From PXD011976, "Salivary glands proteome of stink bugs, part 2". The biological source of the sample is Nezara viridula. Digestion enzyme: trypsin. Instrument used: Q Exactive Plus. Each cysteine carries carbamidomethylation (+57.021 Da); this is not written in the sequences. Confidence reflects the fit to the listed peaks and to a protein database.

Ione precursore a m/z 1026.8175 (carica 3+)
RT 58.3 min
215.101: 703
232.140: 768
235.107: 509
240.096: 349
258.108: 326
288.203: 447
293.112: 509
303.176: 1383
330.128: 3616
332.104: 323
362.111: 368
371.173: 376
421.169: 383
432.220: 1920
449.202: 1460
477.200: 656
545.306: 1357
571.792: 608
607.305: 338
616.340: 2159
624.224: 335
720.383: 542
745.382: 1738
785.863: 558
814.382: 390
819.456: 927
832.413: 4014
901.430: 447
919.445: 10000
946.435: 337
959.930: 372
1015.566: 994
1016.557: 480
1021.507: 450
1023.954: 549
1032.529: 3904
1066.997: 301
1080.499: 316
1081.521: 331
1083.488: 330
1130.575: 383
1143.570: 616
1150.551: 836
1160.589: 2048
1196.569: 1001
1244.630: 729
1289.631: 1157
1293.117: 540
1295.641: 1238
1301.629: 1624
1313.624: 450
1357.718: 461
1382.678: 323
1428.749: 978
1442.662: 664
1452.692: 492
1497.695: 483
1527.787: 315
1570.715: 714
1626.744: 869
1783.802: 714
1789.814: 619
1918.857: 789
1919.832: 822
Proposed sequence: VDDFPLCVHLVSDEYEQLSSEALEAGR
Conf.: 0.99
Mods: only the fixed ones
Formula: C133H204N34O48S
Error: +0.6 ppm
Bond coverage: 21 of 26
Order not fixed by the main ion series: V1-D2, P5-V8, G26-R27
Peaks accounted for:
215.101: 703 (b2)
232.140: 768 (y2)
235.107: 509 (?)
240.096: 349 (internal-EQ-H2O)
258.108: 326 (internal-EQ)
288.203: 447 (?)
293.112: 509 (internal-EY)
303.176: 1383 (y3)
330.128: 3616 (b3)
332.104: 323 (?)
362.111: 368 (?)
371.173: 376 (internal-PLC)
421.169: 383 (internal-YEQ)
432.220: 1920 (y4)
449.202: 1460 (a4)
477.200: 656 (b4)
545.306: 1357 (y5)
571.792: 608 (y11-H2O++)
607.305: 338 (internal-PLCVH)
616.340: 2159 (y6)
624.224: 335 (?)
720.383: 542 (internal-PLCVHL)
745.382: 1738 (y7)
785.863: 558 (?)
814.382: 390 (?)
819.456: 927 (?)
832.413: 4014 (y8)
901.430: 447 (y9-H2O)
919.445: 10000 (y9)
946.435: 337 (b8)
959.930: 372 (b16++)
1015.566: 994 (?)
1016.557: 480 (?)
1021.507: 450 (?)
1023.954: 549 (b17++)
1032.529: 3904 (y10)
1066.997: 301 (y19++)
1080.499: 316 (b18++)
1081.521: 331 (?)
1083.488: 330 (b9)
1130.575: 383 (?)
1143.570: 616 (y11-NH3)
1150.551: 836 (?)
1160.589: 2048 (y11)
1196.569: 1001 (b10)
1244.630: 729 (?)
1289.631: 1157 (y12)
1293.117: 540 (y23-NH3++)
1295.641: 1238 (b11)
1301.629: 1624 (y23++)
1313.624: 450 (?)
1357.718: 461 (?)
1382.678: 323 (b12)
1428.749: 978 (?)
1442.662: 664 (?)
1452.692: 492 (y13)
1497.695: 483 (b13)
1527.787: 315 (?)
1570.715: 714 (?)
1626.744: 869 (b14)
1783.802: 714 (y16)
1789.814: 619 (b15)
1918.857: 789 (b16)
1919.832: 822 (?)